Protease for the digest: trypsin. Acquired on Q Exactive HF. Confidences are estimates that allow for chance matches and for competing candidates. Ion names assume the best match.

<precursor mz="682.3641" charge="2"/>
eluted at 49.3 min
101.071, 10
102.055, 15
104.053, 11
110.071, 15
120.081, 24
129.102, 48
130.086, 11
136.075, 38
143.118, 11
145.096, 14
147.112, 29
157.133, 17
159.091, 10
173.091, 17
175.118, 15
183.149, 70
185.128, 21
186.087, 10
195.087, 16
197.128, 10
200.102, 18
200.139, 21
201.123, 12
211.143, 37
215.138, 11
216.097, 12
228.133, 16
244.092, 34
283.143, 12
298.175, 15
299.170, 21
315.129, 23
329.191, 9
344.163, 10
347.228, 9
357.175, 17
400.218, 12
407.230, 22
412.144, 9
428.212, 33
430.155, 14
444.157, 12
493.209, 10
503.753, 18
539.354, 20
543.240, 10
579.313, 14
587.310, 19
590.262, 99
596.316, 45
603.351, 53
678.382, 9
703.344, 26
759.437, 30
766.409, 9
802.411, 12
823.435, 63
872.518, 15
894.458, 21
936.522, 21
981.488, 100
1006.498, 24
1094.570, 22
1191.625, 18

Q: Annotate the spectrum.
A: imm(E) at 102.06 | imm(M) at 104.05 | y1-H2O at 129.10 | y1-NH3 at 130.09 | imm(Y) at 136.08 | y1 at 147.11 | a2 at 157.13 | b2 at 185.13 | b3 at 299.17 | ANE internal at 315.13 | PVM[+15.9949] internal at 344.16 | NEI internal at 357.18 | a4 at 400.22 | y3 at 407.23 | b4 at 428.21 | y5-CH4SO at 539.35 | y5 at 603.35 | y7-CH4SO at 759.44 | y6 at 766.41 | y7 at 823.44 | y8-CH4SO at 872.52 | y8 at 936.52

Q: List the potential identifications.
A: {"IANEIGYPVM[+15.9949]LK": "98%"}
Likely also present: ATPLSSEVTMSLK (2+), giving b2 at 173.09 | y3 at 347.23 | y5 at 579.31 | y6 at 678.38 | y8 at 894.46 | y9 at 981.49 | y10 at 1094.57 | y11 at 1191.63